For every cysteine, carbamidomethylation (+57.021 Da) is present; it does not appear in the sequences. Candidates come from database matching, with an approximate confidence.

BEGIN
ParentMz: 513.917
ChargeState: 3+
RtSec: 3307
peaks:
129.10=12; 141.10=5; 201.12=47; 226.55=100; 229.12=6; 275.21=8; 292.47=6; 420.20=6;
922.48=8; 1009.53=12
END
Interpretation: DLNGMSEEEFLKK
Est. probability: 90%
Modified residues: none
Molecular formula: C66H106N16O24S
Share of listed intensity explained: 44%
Backbone bonds with an ion: 4 of 12
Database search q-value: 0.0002
Taxon: Fervidobacterium gondwanense
Measured neutral mass: 1538.729 Da
Residues the ladder does not order: D1-L2, N3-M5, E7-L11
Annotated peaks:
  275.21 y2
  922.48 y7
  1009.53 y8
  229.12 b2
  129.10 y1-H2O
  201.12 a2

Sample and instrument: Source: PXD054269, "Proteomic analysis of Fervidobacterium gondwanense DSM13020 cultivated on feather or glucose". Taxon: Fervidobacterium gondwanense DSM 13020. Conditions of this sample: strain: DSM 13020; genome: CP126501. Digestion of the proteins employed trypsin. Spectrometer: Orbitrap Exploris 480.